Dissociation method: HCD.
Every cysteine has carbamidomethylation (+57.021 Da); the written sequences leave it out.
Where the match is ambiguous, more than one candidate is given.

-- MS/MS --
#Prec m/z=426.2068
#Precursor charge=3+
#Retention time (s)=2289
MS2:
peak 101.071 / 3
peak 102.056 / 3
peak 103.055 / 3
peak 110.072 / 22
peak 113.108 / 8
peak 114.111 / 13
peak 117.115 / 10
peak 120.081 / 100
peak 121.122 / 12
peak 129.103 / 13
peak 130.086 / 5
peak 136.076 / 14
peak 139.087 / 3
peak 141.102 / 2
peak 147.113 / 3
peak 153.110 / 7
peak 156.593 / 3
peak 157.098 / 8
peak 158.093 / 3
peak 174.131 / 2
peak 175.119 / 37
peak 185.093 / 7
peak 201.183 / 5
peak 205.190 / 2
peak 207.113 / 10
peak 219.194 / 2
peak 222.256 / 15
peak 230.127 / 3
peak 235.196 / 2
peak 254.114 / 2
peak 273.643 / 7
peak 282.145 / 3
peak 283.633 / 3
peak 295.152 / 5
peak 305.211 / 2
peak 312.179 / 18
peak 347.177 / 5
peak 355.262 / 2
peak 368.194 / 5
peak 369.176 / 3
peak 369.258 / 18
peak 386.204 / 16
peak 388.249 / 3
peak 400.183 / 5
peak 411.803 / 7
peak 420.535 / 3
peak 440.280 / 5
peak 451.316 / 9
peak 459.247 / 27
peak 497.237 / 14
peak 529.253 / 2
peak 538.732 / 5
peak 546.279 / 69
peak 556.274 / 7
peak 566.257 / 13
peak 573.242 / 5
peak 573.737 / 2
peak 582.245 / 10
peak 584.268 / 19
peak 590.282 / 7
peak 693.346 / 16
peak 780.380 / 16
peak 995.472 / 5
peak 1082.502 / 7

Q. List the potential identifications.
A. PPSSQSFSFHR
Conf.: 99%

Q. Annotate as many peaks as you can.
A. Imm-Q at 101.071; Imm-H at 110.072; Imm-F at 120.081; y2²⁺ at 156.593; int. PS-CO at 157.098; y1-NH3 at 158.093; y1 at 175.119; int. PS at 185.093; y3²⁺ at 230.127; y4²⁺ at 273.643; b3 at 282.145; y2-NH3 at 295.152; y2 at 312.179; y5²⁺ at 347.177; b4 at 369.176; int. PSSQ at 400.183; precursor-NH3³⁺ at 420.535; y3 at 459.247; b5 at 497.237; y4-NH3 at 529.253; y4 at 546.279; a6 at 556.274; b6-H2O at 566.257; b6 at 584.268; y10²⁺ at 590.282; y5 at 693.346; y6 at 780.380; y8 at 995.472; y9 at 1082.502

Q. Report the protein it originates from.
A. Beta-1-syntrophin (SNTB1, Q13884), residues 229 to 239.